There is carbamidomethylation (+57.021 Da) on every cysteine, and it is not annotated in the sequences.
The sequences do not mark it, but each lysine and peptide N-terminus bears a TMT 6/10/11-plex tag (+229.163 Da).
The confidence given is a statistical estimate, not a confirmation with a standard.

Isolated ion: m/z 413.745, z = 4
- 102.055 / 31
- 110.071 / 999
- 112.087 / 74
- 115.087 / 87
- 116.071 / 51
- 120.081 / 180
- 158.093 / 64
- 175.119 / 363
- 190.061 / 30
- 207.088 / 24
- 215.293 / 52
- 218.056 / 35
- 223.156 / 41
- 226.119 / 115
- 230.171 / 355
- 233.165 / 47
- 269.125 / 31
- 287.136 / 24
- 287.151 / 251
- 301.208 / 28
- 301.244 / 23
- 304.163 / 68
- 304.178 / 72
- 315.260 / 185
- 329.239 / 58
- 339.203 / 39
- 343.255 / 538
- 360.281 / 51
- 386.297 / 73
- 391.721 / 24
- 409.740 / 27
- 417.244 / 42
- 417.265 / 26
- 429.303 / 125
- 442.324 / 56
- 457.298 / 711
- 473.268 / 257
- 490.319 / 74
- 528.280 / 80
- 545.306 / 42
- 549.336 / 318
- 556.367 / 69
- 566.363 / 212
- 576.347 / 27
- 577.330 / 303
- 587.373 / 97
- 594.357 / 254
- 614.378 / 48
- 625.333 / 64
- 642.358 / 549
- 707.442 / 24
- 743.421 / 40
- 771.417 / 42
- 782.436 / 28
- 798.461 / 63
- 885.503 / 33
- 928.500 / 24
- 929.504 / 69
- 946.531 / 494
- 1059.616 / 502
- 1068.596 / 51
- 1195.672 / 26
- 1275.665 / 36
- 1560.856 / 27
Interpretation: LNHIFRPQIER
Conf.: confident
Chemical formula: C72[13C]4H123N22[15N]O18
Share of listed intensity explained: 67%
Cleavages seen: 10 of 10
Species: Homo sapiens
Explained peaks: 102.055 immonium E; 110.071 immonium H; 112.087 immonium R-NH3; 120.081 immonium F; 158.093 y1-NH3; 175.119 y1; 226.119 int PQ; 230.171 whole tag; 287.136 y2-NH3; 304.163 y2; 304.178 int FR; 315.260 a1; 339.203 int PQI; 343.255 b1; 417.244 y3; 429.303 a2; 457.298 b2; 473.268 y7 2+; 528.280 y4-NH3; 545.306 y4; 566.363 a3; 576.347 b3-H2O; 577.330 b3-NH3; 594.357 b3; 625.333 y5-NH3; 642.358 y5; 707.442 b4; 798.461 y6; 928.500 y7-NH3; 1195.672 y9

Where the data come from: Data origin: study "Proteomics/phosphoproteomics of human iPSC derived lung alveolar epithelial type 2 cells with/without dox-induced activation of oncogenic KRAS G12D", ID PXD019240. The material is from Homo sapiens. The sample: strain: iPSC line with NKX2-1 GFP and SFTPC tdTomato reporters; material: iPSC-derived alveolar epithelial type 2 cells; genotype: doxycycline-inducible KRAS G12D in AAVS1; extract: whole proteome; tmt mix: doxycycline vs vehicle. Protease used: trypsin. The experiment used Q Exactive HF-X as its mass spectrometer. Fragment peaks have been charge-reduced to 1+ wherever their charge could be determined.